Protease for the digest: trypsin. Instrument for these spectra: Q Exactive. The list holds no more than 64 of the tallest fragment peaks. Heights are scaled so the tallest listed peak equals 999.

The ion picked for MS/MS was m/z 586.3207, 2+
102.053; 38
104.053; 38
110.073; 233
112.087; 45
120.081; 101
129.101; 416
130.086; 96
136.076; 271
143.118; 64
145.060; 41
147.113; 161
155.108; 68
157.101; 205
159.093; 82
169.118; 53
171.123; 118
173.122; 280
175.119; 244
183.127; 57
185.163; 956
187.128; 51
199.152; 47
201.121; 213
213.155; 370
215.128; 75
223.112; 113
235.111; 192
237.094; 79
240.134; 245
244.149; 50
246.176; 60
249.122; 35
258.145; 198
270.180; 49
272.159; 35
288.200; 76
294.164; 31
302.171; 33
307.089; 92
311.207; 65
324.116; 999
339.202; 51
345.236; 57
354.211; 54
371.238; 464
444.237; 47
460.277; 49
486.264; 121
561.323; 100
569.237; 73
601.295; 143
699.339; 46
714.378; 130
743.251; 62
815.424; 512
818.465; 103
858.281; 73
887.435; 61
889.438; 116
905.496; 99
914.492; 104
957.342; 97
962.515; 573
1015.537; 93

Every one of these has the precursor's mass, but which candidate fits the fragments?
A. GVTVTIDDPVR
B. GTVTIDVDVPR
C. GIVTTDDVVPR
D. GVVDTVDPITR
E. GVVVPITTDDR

Option A, GVTVTIDDPVR. b and y ions that find a matching peak: 9 for A, 5 for B, 3 for C, 2 for D and 2 for E.

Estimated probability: 99%
Peak identities: 175.12 (y1); 371.24 (y3); 486.26 (y4); 601.30 (y5); 714.38 (y6); 815.42 (y7); 914.49 (y8); 1015.54 (y9); 258.15 (b3); 354.21 (y3-NH3); 240.13 (b3-H2O); 339.20 (b4-H2O); 129.10 (a2); 302.17 (internal TVT); 112.09 (R-NH3 immonium)